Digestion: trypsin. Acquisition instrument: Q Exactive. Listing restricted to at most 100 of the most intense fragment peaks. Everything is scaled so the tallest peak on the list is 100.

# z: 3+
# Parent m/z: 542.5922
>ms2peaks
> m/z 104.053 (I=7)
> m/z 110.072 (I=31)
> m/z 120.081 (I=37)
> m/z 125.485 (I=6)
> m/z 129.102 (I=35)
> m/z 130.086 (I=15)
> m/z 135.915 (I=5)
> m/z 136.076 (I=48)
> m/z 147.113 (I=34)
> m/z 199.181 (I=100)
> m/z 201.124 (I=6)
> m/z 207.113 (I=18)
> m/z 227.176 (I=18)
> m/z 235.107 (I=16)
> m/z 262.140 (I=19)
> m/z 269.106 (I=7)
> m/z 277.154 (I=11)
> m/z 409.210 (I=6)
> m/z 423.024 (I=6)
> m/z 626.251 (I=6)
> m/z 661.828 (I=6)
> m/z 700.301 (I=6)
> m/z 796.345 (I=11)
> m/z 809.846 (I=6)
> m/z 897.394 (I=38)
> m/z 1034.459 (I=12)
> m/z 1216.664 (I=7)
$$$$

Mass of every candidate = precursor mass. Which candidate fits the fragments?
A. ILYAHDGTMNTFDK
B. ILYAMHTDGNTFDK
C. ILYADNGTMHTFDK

Answer: B
b and y ions matched: 5 for A, 8 for B and 5 for C.

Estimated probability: 0.99
Assigned peaks:
a2+ 199.18
imm(Y) 136.08
y8+ 897.39
imm(F) 120.08
y1-H2O+ 129.10
y1+ 147.11
imm(H) 110.07
y2+ 262.14
internal YA-CO 207.11
b2+ 227.18
internal YA 235.11
y1-NH3+ 130.09
y9+ 1034.46
internal LY 277.15
y7+ 796.35
imm(M) 104.05
internal MH 269.11
y3+ 409.21
y12++ 700.30